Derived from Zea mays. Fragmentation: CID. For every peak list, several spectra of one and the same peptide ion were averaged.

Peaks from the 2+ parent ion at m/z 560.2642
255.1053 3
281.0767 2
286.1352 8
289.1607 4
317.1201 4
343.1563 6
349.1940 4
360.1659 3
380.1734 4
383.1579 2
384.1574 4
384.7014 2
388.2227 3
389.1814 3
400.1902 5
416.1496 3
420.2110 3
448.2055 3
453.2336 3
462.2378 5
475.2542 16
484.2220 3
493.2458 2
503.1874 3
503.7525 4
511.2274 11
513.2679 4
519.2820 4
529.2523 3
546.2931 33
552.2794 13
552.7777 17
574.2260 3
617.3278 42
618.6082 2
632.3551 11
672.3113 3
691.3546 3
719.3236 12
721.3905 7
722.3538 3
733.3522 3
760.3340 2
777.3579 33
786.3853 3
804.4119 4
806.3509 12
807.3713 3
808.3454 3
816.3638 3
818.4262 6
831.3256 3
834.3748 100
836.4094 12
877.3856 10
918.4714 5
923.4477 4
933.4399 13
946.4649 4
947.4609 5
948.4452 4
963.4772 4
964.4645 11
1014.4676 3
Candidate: DAVGC[+57.0215]AASVNR
Posterior probability: 0.99
Monoisotopic mass: 1118.5139 Da; Share of listed intensity explained: 53%; Cleavages seen: 8 of 10; Order taken from the database: D1-A2, N10-R11
Fragment matches:
255.1053 3 ?
281.0767 2 ?
286.1352 8 b3
289.1607 4 y2
317.1201 4 int VGC[+57.0215]
343.1563 6 b4
349.1940 4 ?
360.1659 3 ?
380.1734 4 y7-H2O++
383.1579 2 ?
384.1574 4 ?
384.7014 2 ?
388.2227 3 y3
389.1814 3 y7++
400.1902 5 ?
416.1496 3 ?
420.2110 3 ?
448.2055 3 ?
453.2336 3 ?
462.2378 5 ?
475.2542 16 y4
484.2220 3 ?
493.2458 2 ?
503.1874 3 b5
503.7525 4 ?
511.2274 11 ?
513.2679 4 ?
519.2820 4 ?
529.2523 3 ?
546.2931 33 y5
552.2794 13 ?
552.7777 17 ?
574.2260 3 b6
617.3278 42 y6
618.6082 2 ?
632.3551 11 ?
672.3113 3 ?
691.3546 3 ?
719.3236 12 ?
721.3905 7 ?
722.3538 3 ?
733.3522 3 ?
760.3340 2 y7-NH3
777.3579 33 y7
786.3853 3 ?
804.4119 4 ?
806.3509 12 ?
807.3713 3 ?
808.3454 3 ?
816.3638 3 y8-H2O
818.4262 6 ?
831.3256 3 ?
834.3748 100 y8
836.4094 12 ?
877.3856 10 ?
918.4714 5 ?
923.4477 4 ?
933.4399 13 y9
946.4649 4 ?
947.4609 5 ?
948.4452 4 ?
963.4772 4 ?
964.4645 11 ?
1014.4676 3 ?